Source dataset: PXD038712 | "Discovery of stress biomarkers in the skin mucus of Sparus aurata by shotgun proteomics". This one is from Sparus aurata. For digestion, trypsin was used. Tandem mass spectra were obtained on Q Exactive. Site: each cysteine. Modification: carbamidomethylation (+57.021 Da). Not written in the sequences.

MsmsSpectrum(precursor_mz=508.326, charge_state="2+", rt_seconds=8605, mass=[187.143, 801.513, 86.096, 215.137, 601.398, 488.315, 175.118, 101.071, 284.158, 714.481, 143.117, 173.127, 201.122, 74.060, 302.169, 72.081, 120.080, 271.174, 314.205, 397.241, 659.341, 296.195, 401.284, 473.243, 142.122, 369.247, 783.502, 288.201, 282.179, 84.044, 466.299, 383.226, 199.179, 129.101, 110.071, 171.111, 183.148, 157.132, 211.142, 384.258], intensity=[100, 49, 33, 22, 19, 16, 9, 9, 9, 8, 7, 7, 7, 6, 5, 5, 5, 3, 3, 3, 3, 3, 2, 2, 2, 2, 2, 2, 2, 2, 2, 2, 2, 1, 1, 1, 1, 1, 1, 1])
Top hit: TLSLLSLLR
Posterior probability: 0.90
Bonds covered: 7 of 8
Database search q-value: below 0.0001
Source protein: Small nuclear ribonucleoprotein polypeptide A' (SNRPA1, A0A671UBW3)
Location: 114-122
Protein's organism: Sparus aurata
Neutral mass: 1014.637 Da
Assignments: {"74.060": "a1", "86.096": "immonium L/I", "173.127": "internal LS-CO", "175.118": "y1", "187.143": "a2", "201.122": "internal LS", "215.137": "b2", "271.174": "y2-NH3", "284.158": "b3-H2O", "288.201": "y2", "296.195": "internal LSL-H2O", "302.169": "b3", "314.205": "internal LSL", "384.258": "y3-NH3", "397.241": "b4-H2O", "401.284": "y3", "488.315": "y4", "601.398": "y5", "714.481": "y6", "783.502": "y7-H2O", "801.513": "y7"}